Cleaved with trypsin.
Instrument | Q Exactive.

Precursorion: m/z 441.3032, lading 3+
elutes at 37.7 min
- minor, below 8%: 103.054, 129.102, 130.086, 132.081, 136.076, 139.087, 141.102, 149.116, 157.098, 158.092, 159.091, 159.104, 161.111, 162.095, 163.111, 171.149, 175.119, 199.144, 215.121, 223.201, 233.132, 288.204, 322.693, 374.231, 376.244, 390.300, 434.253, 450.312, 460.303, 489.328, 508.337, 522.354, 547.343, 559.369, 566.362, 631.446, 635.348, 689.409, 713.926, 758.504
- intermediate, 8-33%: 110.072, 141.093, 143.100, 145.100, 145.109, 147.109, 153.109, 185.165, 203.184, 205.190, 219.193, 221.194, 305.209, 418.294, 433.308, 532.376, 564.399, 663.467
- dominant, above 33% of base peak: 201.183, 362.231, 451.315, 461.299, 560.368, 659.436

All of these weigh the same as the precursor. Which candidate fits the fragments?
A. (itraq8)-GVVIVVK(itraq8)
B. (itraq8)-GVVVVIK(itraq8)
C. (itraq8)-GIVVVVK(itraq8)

The answer is B, (itraq8)-GVVVVIK(itraq8). A count of matched b and y ions gives 4 for A, 8 for B and 2 for C.

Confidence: very strong
Marked peaks:
560.368	b3
461.299	b2
451.315	y1
659.436	b4
362.231	b1
564.399	y2
433.308	a2
305.209	cleaved tag
532.376	a3
663.467	y3
171.149	int. VV-CO
758.504	b5
199.144	int. VV